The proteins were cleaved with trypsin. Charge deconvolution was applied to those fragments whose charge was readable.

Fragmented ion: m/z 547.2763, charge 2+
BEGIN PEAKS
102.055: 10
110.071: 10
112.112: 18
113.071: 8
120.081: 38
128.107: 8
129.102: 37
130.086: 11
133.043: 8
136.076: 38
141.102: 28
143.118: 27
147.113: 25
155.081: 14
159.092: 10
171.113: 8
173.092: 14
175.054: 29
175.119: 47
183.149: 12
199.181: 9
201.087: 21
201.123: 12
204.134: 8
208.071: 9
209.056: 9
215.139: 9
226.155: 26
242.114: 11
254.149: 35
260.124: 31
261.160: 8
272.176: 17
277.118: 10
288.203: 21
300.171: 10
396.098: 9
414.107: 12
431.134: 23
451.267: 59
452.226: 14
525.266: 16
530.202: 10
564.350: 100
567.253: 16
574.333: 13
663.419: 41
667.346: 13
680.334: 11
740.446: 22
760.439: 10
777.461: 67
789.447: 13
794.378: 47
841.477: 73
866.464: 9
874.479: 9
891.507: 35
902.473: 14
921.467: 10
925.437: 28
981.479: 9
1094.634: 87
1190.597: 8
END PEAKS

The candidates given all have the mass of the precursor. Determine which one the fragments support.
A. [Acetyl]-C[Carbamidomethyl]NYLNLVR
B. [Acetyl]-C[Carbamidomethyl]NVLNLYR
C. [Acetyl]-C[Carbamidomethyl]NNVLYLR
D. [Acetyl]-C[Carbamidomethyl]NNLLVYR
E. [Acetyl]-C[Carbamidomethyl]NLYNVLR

Candidate C: [Acetyl]-C[Carbamidomethyl]NNVLYLR.

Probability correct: 90%
What each peak is: 133.043: imm(C(cam)); 136.076: imm(Y); 175.054: a1; 175.119: y1; 288.203: y2; 414.107: b3-NH3; 431.134: b3; 451.267: y3; 530.202: b4; 564.350: y4; 663.419: y5; 760.439: y6-NH3; 777.461: y6; 874.479: y7-NH3; 891.507: y7